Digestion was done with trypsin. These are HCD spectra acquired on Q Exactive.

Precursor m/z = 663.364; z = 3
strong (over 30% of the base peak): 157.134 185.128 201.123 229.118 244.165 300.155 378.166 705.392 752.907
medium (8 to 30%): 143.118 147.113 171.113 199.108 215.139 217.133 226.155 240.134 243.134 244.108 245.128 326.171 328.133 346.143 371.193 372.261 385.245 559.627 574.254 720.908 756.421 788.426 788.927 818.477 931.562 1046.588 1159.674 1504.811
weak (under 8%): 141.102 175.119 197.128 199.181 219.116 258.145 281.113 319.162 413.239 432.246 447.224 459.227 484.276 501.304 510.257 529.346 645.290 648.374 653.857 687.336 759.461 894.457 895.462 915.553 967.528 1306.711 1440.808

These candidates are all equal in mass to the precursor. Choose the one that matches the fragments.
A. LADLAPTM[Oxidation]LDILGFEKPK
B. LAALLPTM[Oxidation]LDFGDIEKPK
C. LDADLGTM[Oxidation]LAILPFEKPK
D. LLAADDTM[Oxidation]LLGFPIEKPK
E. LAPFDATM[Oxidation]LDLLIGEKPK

Option A. b and y ions with a match: 19 for A, 5 for B, 7 for C, 7 for D and 5 for E.

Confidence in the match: 0.99
Identified fragments: 147.113: y1 | 244.165: y2 | 372.261: y3 | 501.304: y4 | 648.374: y5 | 705.392: y6 | 818.477: y7 | 931.562: y8 | 1046.588: y9 | 1159.674: y10 | 1306.711: y11 | 653.857: y11^2 | 1504.811: y13 | 752.907: y13^2 | 788.426: y14^2 | 185.128: b2 | 300.155: b3 | 413.239: b4 | 484.276: b5 | 226.155: y2-H2O | 1440.808: y13-CH4SO | 720.908: y13-CH4SO^2 | 157.134: a2 | 385.245: a4 | 143.118: internal LG-CO | 171.113: internal LG | 199.108: internal PT | 201.123: internal DL-CO | 229.118: internal DL | 240.134: internal EK-H2O | 258.145: internal EK | 328.133: internal PTM[Oxidation]-H2O | 346.143: internal PTM[Oxidation] | 371.193: internal ADLA | 447.224: internal LGFE | 459.227: internal PTM[Oxidation]L | 574.254: internal PTM[Oxidation]LD | 687.336: internal PTM[Oxidation]LDI | 788.927: y14^2 13C